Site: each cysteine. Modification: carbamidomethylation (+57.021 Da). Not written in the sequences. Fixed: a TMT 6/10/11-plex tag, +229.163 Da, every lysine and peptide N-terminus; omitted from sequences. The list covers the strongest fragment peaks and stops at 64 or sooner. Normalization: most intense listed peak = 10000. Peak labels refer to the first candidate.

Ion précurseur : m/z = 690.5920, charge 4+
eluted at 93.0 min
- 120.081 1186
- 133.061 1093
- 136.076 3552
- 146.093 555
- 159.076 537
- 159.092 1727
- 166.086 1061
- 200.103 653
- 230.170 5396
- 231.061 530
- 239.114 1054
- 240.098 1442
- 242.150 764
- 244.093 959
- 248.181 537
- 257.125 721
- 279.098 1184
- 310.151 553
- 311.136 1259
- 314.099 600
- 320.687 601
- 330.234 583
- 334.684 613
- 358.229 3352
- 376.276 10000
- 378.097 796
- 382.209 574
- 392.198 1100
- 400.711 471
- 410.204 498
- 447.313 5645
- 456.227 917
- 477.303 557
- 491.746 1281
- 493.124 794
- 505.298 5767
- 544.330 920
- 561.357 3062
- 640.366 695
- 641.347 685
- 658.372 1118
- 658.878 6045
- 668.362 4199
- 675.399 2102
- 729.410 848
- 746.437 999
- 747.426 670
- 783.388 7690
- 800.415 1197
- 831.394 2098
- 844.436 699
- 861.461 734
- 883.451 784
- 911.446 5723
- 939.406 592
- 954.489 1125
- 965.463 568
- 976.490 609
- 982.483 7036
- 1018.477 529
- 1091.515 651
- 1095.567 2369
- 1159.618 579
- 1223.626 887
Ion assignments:
* 376.28 = y1 +K
* 447.31 = y2 +A
* 561.36 = y3 +N
* 675.40 = y4 +N
* 746.44 = y5 +A
* 861.46 = y6 +D
* 976.49 = y7 +D
* 1091.52 = y8 +D
* 358.23 = b1 +Q
* 505.30 = b2 +F
* 668.36 = b3 +Y
* 783.39 = b4 +D
* 911.45 = b5 +Q
* 982.48 = b6 +A
* 1095.57 = b7 +L
* 1223.63 = b8 +Q
* 544.33 = y3-NH3
* 658.37 = y4-NH3
* 729.41 = y5-NH3
* 844.44 = y6-NH3
* 965.46 = b6-NH3
* 330.23 = a1
* 477.30 = a2
* 640.37 = a3
* 883.45 = a5
* 954.49 = a6
* 200.10 = internal QA
* 231.06 = internal DD
* 242.15 = internal LQ
* 244.09 = internal DQ
* 257.13 = internal QQ
* 279.10 = internal YD
* 378.10 = internal M(+15.99)DD
* 493.12 = internal M(+15.99)DDD
* 120.08 = imm F
* 136.08 = imm Y
* 230.17 = whole tag
Top hit: QFYDQALQQAVM(+15.99)DDDANNAK (secure)
Mods: oxidation on M12 | Theoretical neutral mass: 2758.3274 Da | Bonds covered: 16 of 19 | Protein's organism: Mus musculus | Order not fixed by the main ion series: Q9-M12

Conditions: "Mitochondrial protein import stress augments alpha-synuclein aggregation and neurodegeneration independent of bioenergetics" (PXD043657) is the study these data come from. Origin (species): Mus musculus. Sample details: material: spinal cord, Triton X-100 insoluble fraction; extract: 0.5% Triton X-100 insoluble fraction. enzyme=trypsin. Spectrometer: Orbitrap Fusion Lumos.